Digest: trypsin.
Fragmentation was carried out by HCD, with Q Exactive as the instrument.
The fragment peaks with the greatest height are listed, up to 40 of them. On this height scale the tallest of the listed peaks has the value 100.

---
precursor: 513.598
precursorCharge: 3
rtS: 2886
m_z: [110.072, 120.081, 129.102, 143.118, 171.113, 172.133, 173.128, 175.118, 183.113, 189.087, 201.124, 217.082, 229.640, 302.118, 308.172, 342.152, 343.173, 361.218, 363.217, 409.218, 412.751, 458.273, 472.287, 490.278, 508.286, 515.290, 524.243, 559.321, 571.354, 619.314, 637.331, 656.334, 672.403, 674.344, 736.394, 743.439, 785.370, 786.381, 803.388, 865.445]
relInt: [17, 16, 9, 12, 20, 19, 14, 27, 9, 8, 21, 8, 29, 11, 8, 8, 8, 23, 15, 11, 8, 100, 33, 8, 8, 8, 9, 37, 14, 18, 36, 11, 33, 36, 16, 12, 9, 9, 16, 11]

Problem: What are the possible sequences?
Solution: IGHTVEVEDTPSVR
Estimated confidence: firm
Could also be: none close

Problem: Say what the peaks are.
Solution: {"y1 +R": 175.118, "y3 +SV": 361.218, "y4 +P": 458.273, "y4^2+": 229.640, "y5 +T": 559.321, "y6 +D": 674.344, "y7 +E": 803.388, "b2 +IG": 171.113, "b3 +H": 308.172, "b4 +T": 409.218, "b5 +V": 508.286, "b6 +E": 637.331, "b7 +V": 736.394, "b8 +E": 865.445, "y6-H2O": 656.334, "y7-H2O": 785.370, "b5-H2O": 490.278, "b6-H2O": 619.314, "a2": 143.118, "int. TV-CO": 173.128, "int. TV-H2O": 183.113, "int. DT-CO": 189.087, "int. TV": 201.124, "int. DT": 217.082, "immonium H": 110.072}

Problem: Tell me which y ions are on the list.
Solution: y1, y3, y4, y5, y6 and y7.

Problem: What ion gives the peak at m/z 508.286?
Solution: The peak at m/z 508.286 belongs to b5, i.e. the first 5 residues (IGHTV), charge 1+.

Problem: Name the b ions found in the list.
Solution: b2, b3, b4, b5, b6, b7 and b8.

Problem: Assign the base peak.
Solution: m/z 458.273 is labelled y4, which refers to the last 4 residues (PSVR), charge 1+.